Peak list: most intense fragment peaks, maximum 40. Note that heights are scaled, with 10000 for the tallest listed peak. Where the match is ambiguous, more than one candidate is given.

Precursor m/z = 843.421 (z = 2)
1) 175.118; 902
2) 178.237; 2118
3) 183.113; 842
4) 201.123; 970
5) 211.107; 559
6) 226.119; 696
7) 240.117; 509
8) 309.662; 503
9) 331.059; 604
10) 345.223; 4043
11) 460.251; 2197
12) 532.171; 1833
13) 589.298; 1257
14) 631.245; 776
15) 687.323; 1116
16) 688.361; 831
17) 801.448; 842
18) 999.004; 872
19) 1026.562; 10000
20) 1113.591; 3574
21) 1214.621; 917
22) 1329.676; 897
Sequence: EVQDTSPQLVEN(deam)GLR
Confidence: 0.99
Not ruled out: none
Mods: deamidation on N12 | Formula: C70H116N20O28 | Matched intensity: 75% | Bond coverage: 10 of 14 | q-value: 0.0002 | Measured neutral mass: 1684.827 Da
What each peak is: 175.12 y1, 201.12 a2, 211.11 b2-H2O, 226.12 internal PQ, 345.22 y3, 460.25 y4, 589.30 y5, 688.36 y6, 801.45 y7, 1026.56 y9, 1113.59 y10, 1214.62 y11, 1329.68 y12

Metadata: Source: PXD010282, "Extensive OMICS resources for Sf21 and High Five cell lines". Species listed for the study: Spodoptera frugiperda and Trichoplusia ni. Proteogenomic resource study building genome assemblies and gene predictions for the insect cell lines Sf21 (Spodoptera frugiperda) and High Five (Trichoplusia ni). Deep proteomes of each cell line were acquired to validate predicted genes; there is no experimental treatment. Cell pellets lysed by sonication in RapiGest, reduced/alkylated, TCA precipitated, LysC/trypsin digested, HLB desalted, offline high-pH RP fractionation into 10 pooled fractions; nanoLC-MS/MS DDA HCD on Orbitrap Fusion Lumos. The enzyme used for digestion was trypsin. Fragments with a clear isotope pattern were recalculated as singly charged ions.